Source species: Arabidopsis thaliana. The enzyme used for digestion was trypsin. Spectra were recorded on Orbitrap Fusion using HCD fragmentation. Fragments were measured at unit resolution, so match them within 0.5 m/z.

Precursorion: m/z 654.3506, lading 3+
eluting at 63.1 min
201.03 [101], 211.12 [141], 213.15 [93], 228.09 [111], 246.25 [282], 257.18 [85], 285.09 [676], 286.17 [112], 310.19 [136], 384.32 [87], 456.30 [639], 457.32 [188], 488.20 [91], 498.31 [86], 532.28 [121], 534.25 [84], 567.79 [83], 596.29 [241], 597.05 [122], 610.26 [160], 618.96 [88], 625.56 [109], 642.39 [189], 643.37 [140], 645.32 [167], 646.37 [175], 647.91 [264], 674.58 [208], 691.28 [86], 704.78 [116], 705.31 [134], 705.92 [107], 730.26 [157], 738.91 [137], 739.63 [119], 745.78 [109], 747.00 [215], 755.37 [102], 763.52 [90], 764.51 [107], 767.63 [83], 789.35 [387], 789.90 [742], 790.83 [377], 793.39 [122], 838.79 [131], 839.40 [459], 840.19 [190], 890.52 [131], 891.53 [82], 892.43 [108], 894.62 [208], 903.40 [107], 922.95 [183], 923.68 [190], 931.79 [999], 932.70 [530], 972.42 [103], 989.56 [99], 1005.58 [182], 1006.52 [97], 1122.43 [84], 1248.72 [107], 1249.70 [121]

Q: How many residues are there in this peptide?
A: 17 residues in total.

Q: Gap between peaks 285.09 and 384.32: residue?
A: A difference of 99.23 is observed; it matches valine (V), residue mass 99.07.

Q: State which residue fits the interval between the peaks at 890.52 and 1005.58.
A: Observed 115.06, residue mass 115.03, matched to aspartate (D).

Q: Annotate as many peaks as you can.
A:
y2 246.25
y4 456.30
y5 642.39
y7 890.52
y8 1005.58
y9(2+) 567.79
y10 1248.72
y11(2+) 674.58
y12(2+) 738.91
y13(2+) 789.90
y14(2+) 839.40
y15(2+) 903.40
y16(2+) 931.79
b3 285.09
b4 384.32
y2-H2O 228.09
b6-H2O 596.29
a3 257.18
y4 isotope 457.32
y7 isotope 891.53
y8 isotope 1006.52

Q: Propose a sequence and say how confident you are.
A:
1) VGQVTEVDKDTFWPIVK [confident]

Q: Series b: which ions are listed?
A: b3 and b4.

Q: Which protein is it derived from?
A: Thioredoxin F1, chloroplastic (At3g02730, Q9XFH8), residues 67 to 83 (not unique: other genes encoding it, 3).